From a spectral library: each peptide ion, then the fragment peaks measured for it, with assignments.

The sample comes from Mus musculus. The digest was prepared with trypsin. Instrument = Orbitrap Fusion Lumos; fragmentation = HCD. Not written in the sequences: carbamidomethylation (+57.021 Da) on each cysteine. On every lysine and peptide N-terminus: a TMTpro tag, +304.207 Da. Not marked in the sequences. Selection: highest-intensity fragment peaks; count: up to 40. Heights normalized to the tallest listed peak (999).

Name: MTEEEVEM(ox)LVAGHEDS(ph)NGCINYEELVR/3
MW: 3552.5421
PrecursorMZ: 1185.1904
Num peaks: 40
110.071 308 imm H
120.081 234
136.076 216 imm Y
138.055 999
152.057 205
168.065 427
175.119 416 y1
178.368 326
178.375 429
186.076 197
204.086 605
213.087 176
230.170 379
244.129 368
246.124 205
272.172 326
274.118 366
305.214 378 whole tag
323.225 197
436.255 179 b1
451.319 376
462.718 232
512.253 399
516.314 182 y4
666.345 224 b3
795.389 325 b4
808.418 194 y6
922.462 240 y7
924.429 890 b5
942.521 271
943.021 583
1023.498 489 b6
1131.525 174
1152.538 439 b7
1235.575 349 y10-NH3
1252.597 273 y10
1366.639 213 y11
1435.662 241 y12-H3PO4
1550.689 321 y13-H3PO4
1679.730 204 y14-H3PO4
Estimated confidence: confident

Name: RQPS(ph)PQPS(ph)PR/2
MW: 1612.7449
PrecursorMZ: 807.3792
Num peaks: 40
112.050 37
136.062 77
152.056 173
175.119 49 y1
178.369 26
246.156 29
272.171 194 y2
309.048 28
419.294 23
438.245 154 y4-H3PO4
461.315 39 b1
517.222 34
561.379 27 a2
589.373 53 b2
642.283 22
663.357 148 y6-H3PO4
679.385 30
681.367 21
688.391 42
695.405 43
700.395 60
700.889 217
708.900 88
709.402 999
717.906 29
718.407 573
727.410 21
749.878 26
755.447 170 b4-H3PO4
758.390 118 prec-H3PO4²⁺
767.396 22
829.430 42
847.441 24
952.561 27
970.572 22
980.558 59 b6-H3PO4
998.570 32
1146.631 80
1164.643 37
1289.672 20
Estimated confidence: confident